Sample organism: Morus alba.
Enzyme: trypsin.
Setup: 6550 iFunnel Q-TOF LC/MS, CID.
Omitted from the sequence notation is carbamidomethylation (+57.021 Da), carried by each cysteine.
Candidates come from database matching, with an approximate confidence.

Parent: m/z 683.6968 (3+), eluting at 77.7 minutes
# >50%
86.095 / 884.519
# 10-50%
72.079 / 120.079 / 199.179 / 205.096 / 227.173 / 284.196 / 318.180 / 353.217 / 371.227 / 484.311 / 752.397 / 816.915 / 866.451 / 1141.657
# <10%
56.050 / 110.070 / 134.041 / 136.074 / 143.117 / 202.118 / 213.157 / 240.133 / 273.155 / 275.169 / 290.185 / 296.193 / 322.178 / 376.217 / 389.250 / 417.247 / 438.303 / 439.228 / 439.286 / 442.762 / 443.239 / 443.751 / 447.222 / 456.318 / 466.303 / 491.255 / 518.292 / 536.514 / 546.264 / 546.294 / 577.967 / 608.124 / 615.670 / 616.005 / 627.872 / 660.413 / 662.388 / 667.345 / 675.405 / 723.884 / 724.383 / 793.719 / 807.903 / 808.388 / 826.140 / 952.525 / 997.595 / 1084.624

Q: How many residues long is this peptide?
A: A total of 19 residues.

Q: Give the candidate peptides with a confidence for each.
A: FGIVEGLM[+15.9949]TTVHSITATQK
Estimated confidence: firm
Other candidates: none

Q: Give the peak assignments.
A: 72.079 (immonium V); 86.095 (immonium L/I); 110.070 (immonium H); 120.079 (immonium F); 205.096 (b2); 275.169 (y2); 290.185 (a3); 318.180 (b3); 376.217 (y3); 389.250 (a4); 417.247 (b4); 439.228 (int(TTVH)); 443.239 (y8^2); 546.294 (b5); 577.967 (y16^3); 667.345 (y12^2); 723.884 (y13^2); 724.383 (y13^2 isotope); 752.397 (y14^2); 807.903 (y15-H2O^2); 808.388 (y15-NH3^2); 816.915 (y15^2); 866.451 (y16^2)
Looks chimeric with: IIGSLPVGLTELR/2 at m/z 684.42, with 227.173 (b2); 284.196 (b3); 371.227 (b4); 484.311 (b5); 518.292 (y4); 884.519 (y8); 997.595 (y9); 1141.657 (y11)